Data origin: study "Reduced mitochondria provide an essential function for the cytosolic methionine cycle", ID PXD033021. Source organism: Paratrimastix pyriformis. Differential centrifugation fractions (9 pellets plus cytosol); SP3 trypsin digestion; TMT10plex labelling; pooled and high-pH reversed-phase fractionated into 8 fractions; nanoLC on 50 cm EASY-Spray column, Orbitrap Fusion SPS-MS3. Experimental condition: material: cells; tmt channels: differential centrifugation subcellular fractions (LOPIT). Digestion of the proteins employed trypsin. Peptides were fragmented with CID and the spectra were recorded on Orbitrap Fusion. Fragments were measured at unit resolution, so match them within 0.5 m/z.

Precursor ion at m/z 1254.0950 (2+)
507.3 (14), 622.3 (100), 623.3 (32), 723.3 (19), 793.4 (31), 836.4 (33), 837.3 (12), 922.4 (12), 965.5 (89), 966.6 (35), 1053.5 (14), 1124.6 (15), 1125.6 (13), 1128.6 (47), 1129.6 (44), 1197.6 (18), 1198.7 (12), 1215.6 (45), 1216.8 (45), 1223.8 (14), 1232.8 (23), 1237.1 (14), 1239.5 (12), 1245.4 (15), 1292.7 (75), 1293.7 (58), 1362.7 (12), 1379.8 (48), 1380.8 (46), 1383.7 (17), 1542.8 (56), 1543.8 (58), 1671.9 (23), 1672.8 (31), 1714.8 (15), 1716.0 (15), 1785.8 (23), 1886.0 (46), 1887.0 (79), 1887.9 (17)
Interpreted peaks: {"793.4": "y7", "922.4": "y8 +E", "1053.5": "y9 +M", "1124.6": "y10 +A", "1292.7": "y12 +PA", "1379.8": "y13 +S", "1542.8": "y14 +Y", "1671.9": "y15 +E", "1886.0": "y17 +TL", "507.3": "b2 +[TMT6plex]-YN", "622.3": "b3 +D", "723.3": "b4 +T", "965.5": "b6 +LE", "1128.6": "b7 +Y", "1215.6": "b8 +S", "1383.7": "b10 +PA", "1714.8": "b13 +AME", "1362.7": "y13-17", "1197.6": "b8-18", "836.4": "b5 or y15^2", "1245.4": "p-18^2", "623.3": "b3 iso1", "966.6": "b6 iso1", "1125.6": "y10 iso1", "1293.7": "y12 iso1", "1380.8": "y13 iso1", "1543.8": "y14 iso1", "1716.0": "b13 iso1"}
Hits:
- [TMT6plex]-YNDTLEYSPAAMESSITTER (confidence 99%)
PTMs: a TMT 6/10/11-plex tag on the N-terminus
Elemental formula: C104[13C]4H168N25[15N]O40S
Calculated mass: 2506.1736 Da
Cleavages seen: 11 of 19
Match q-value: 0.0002
Protein: cysteine--tRNA ligase (PAPYR_3991, A0ABQ8UL42)
Position in protein: 326-345
Taxon: Paratrimastix pyriformis
Order taken from the database: Y1-N2, P9-A10, S14-R20